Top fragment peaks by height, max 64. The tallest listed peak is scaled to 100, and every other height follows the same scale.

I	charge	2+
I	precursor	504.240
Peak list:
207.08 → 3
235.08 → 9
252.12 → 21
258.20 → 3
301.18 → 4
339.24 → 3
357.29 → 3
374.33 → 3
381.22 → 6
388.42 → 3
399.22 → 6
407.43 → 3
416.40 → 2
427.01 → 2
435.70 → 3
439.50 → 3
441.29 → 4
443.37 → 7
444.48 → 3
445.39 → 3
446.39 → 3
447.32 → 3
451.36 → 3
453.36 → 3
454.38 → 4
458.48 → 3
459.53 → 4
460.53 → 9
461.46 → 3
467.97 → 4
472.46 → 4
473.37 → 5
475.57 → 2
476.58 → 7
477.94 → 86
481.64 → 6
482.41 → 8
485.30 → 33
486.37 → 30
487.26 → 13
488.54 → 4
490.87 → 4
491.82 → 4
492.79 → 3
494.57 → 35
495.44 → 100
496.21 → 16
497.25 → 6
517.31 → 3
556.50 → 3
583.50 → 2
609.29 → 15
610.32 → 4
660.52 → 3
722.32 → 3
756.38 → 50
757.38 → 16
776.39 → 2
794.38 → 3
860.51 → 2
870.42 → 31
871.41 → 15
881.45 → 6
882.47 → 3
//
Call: HNFTTMTR
Posterior probability: 95%
Could also be: -
Formula: C42H66N14O13S | Calculated mass: 1006.4654 Da | Explained intensity: 42% | Backbone bonds with an ion: 3 of 7 | Measured neutral mass: 1006.465 Da | Stretches of unproven order: T4-R8
Ions assigned:
- y5, 609.29
- y6, 756.38
- y7, 870.42
- b2, 252.12
- b3, 399.22
- y2-18, 258.20
- b2-17, 235.08
- b3-18, 381.22
- precursor-18^2, 495.44
- y5 M+1, 610.32
- y6 M+1, 757.38
- y7 M+1, 871.41

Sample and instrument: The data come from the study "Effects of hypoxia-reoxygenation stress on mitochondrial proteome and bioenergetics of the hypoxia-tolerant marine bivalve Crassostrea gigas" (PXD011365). The material is from Magallana gigas. Sample conditions: material: gill mitochondria; extract: phosphoprotein-enriched mitochondrial proteins. The protein sample was treated with trypsin for digestion. Fragment masses are of low resolution, good to about 0.5 m/z.